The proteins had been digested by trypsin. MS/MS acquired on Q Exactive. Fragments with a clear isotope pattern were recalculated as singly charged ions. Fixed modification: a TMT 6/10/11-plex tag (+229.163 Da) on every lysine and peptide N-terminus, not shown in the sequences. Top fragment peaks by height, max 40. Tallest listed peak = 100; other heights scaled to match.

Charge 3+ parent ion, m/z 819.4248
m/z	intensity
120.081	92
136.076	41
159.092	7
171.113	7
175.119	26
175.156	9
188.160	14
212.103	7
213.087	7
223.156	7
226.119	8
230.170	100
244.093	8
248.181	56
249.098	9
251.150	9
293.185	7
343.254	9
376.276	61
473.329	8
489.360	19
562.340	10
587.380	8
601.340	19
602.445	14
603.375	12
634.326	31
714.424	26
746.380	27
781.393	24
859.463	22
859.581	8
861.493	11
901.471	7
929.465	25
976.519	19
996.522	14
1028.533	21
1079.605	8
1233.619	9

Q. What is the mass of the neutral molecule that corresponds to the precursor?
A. It is 2455.253 Da, since (m/z − 1.00728) × 3 gives that value.

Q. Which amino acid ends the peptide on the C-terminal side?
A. Arginine (R).

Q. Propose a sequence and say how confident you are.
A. IEELFDQEVQHLSGGELQR
Reliability: 99%

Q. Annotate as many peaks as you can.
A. tag ion 230.170; Imm-F 120.081; y7 746.380; y1 175.119; b4 714.424; y8 859.463; b3 601.340; b6 976.519; y9 996.522; b5 861.493; b8 1233.619; b1 343.254; internal-GGE 244.093

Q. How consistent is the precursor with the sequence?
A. Expected m/z 819.4255; deviation -0.8 ppm.

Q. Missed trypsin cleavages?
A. Count: 0.